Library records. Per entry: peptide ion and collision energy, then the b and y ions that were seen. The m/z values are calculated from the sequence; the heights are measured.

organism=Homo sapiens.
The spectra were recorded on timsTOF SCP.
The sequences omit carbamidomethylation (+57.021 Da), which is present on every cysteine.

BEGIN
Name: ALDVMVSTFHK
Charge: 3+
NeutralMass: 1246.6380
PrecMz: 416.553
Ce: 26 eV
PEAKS
425.218 100 (y7++),
588.808 84 (y10++),
359.698 83 (y6++),
532.288 68 (y4),
300.155 66 (b3),
1063.524 58 (y9),
284.172 55 (y2),
399.224 55 (b4),
849.429 55 (y7),
718.388 53 (y6),
431.240 49 (y3),
619.320 17 (y5)
END

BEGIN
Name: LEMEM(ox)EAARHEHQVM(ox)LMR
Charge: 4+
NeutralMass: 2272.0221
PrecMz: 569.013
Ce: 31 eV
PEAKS
950.435 100 (y15++),
397.207 83 (y6++),
465.736 83 (y7++),
306.159 63 (y2),
747.874 61 (y12++),
566.279 59 (y4),
793.406 52 (y6),
419.243 37 (y3),
665.347 31 (y5),
930.465 24 (y7)
END

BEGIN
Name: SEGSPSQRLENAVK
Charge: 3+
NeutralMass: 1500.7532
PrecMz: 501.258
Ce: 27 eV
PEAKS
678.331 100 (b13++),
536.257 94 (b10++),
643.347 94 (y12++),
522.793 88 (y9++),
571.320 88 (y10++),
707.868 88 (y13++),
274.103 81 (b3),
614.836 74 (y11++),
458.188 59 (b5),
673.388 51 (y6)
END

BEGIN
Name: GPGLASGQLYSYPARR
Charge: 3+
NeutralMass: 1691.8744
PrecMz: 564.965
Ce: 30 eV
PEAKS
513.280 100 (y8++),
769.907 84 (y14++),
456.738 73 (y7++),
684.855 67 (y12++),
649.336 65 (y11++),
396.224 50 (b5),
605.820 49 (y10++),
781.420 46 (b9),
741.397 7 (y13++)
END

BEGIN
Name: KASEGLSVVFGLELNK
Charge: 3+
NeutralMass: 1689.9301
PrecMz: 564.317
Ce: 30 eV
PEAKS
673.388 100 (y6),
503.282 91 (y4),
586.320 80 (b6),
616.366 76 (y5),
820.456 75 (y7),
871.488 72 (b9),
772.420 70 (b8)
END

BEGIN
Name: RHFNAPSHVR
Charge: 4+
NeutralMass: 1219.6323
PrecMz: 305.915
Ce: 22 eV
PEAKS
411.246 100 (y3),
498.278 90 (y4),
294.167 72 (b2),
780.411 48 (y7),
274.187 43 (y2),
441.236 40 (b3),
595.331 40 (y5),
626.316 39 (b5)
END